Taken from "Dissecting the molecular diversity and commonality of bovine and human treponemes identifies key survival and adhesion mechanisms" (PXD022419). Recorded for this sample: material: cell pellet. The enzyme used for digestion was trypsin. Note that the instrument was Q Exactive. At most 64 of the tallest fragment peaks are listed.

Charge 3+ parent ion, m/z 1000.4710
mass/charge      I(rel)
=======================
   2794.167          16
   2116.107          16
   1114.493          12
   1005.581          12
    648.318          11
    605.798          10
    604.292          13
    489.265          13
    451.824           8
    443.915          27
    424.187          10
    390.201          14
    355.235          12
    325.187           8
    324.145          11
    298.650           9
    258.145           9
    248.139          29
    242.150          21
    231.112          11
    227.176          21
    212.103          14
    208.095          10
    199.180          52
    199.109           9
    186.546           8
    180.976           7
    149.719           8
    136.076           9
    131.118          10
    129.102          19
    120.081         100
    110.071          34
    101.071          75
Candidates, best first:
1. ILQFFETPNIHWPETMM(ox)TYDVNEK, probability 0.30
2. ILQFFETPNIHWPETM(ox)MTYDVNEK, probability 0.30
3. other, probability 0.40
The doubt is over which residue is modified.
Annotated peaks (first sequence):
  120.08 immonium F
  101.07 immonium Q
  199.18 a2+
  110.07 immonium H
  227.18 b2+
  242.15 int. LQ
  129.10 y1-H2O+
  212.10 int. PN
  390.20 y3+
  604.29 y5+
  489.27 y4+
  355.24 b3+
  324.15 int. HW
  424.19 int. FFE
  136.08 immonium Y
  258.15 y2-H2O+
  199.11 int. TP
  325.19 int. PNI